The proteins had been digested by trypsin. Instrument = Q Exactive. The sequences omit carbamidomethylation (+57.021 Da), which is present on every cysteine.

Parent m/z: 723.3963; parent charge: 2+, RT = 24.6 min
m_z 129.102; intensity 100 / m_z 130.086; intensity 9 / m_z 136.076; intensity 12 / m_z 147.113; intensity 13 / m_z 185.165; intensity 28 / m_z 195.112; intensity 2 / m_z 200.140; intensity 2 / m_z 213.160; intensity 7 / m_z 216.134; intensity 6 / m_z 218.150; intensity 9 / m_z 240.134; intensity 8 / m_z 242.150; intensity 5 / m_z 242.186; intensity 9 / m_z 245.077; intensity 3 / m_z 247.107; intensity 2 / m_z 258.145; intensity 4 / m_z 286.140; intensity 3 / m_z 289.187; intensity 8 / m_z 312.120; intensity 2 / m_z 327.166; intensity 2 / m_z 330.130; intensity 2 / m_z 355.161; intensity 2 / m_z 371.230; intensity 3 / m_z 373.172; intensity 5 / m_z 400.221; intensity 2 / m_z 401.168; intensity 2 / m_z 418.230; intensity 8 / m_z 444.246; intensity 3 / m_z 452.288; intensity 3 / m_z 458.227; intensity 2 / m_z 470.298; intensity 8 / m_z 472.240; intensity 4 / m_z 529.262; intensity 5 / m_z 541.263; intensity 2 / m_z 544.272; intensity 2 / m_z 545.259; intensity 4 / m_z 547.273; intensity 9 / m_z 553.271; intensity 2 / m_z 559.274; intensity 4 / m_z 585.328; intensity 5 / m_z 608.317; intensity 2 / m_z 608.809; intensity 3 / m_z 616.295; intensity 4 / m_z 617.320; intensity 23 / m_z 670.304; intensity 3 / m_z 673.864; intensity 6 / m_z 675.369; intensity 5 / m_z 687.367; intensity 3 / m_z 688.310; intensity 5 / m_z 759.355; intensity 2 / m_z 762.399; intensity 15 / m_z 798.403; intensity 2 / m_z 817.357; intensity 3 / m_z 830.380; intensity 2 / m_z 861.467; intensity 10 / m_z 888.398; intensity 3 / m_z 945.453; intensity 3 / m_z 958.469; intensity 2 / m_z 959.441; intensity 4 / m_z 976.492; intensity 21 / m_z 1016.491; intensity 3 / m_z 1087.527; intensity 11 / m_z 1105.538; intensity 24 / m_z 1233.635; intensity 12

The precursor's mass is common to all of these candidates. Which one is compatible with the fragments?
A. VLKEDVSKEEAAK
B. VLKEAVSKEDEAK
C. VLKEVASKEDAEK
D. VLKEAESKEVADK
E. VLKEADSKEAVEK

The answer is A. b and y ions that find a matching peak: 17 for A, 10 for B, 9 for C, 9 for D and 9 for E.

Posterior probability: 99%
Peak annotations:
147.11: y1
218.15: y2
289.19: y3
418.23: y4
547.27: y5
675.37: y6
762.40: y7
861.47: y8
976.49: y9
1105.54: y10
553.27: y10^2
1233.64: y11
617.32: y11^2
673.86: y12^2
213.16: b2
470.30: b4
585.33: b5
129.10: y1-18
130.09: y1-17
200.14: y2-18
400.22: y4-18
529.26: y5-18
1087.53: y10-18
544.27: y10-18^2
608.32: y11-18^2
608.81: y11-17^2
452.29: b4-18
185.17: a2
216.13: internal SK
240.13: internal KE-18
242.19: internal LK
245.08: internal ED
258.15: internal KE
312.12: internal EEA-18
330.13: internal EEA
355.16: internal KED-18
371.23: internal LKE
373.17: internal KED
401.17: internal EEAA
444.25: internal VSKE
458.23: internal KEEA
472.24: internal KEDV